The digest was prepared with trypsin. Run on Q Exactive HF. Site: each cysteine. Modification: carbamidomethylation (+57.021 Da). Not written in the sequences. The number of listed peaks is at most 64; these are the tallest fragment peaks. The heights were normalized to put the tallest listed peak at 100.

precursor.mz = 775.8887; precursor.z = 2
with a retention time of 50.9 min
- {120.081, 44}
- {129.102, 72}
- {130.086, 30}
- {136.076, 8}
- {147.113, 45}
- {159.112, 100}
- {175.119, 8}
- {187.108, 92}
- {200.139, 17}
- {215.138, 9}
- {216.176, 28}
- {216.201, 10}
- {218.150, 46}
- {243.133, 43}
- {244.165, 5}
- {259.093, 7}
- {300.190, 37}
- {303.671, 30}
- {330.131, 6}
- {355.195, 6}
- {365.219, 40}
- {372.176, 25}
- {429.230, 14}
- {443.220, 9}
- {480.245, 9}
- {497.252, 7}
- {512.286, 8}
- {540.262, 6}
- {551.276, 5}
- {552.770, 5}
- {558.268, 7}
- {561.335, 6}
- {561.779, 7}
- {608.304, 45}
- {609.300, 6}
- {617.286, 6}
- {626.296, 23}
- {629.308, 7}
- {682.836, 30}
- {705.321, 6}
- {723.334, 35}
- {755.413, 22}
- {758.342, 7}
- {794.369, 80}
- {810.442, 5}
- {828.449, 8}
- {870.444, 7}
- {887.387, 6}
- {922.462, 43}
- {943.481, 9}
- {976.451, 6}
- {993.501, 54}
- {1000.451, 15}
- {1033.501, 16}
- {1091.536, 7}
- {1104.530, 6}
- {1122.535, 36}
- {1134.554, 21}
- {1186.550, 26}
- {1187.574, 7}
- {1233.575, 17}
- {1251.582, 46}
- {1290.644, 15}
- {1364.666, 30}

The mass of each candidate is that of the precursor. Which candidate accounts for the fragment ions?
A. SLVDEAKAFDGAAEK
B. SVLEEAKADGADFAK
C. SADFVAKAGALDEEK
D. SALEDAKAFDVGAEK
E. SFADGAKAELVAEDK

Choice B (SVLEEAKADGADFAK).

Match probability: 0.99
Marked peaks: 120.081: immonium F, 129.102: y1-H2O, 130.086: y1-NH3, 147.113: y1, 159.112: a2, 187.108: b2, 200.139: y2-H2O, 215.138: internal-LE-CO, 218.150: y2, 243.133: internal-LE, 259.093: internal-EE, 300.190: b3, 330.131: internal-EEA, 365.219: y3, 372.176: internal-LEE, 429.230: b4, 480.245: y4, 497.252: y10++, 540.262: b5-H2O, 551.276: y5, 552.770: y11-H2O++, 558.268: b5, 561.779: y11++, 608.304: y6, 617.286: y12-H2O++, 626.296: y12++, 629.308: b6, 682.836: y13++, 705.321: y7-H2O, 723.334: y7, 794.369: y8, 810.442: b8-H2O, 828.449: b8, 922.462: y9, 943.481: b9, 993.501: y10, 1104.530: y11-H2O, 1122.535: y11, 1186.550: b12, 1233.575: y12-H2O, 1251.582: y12, 1364.666: y13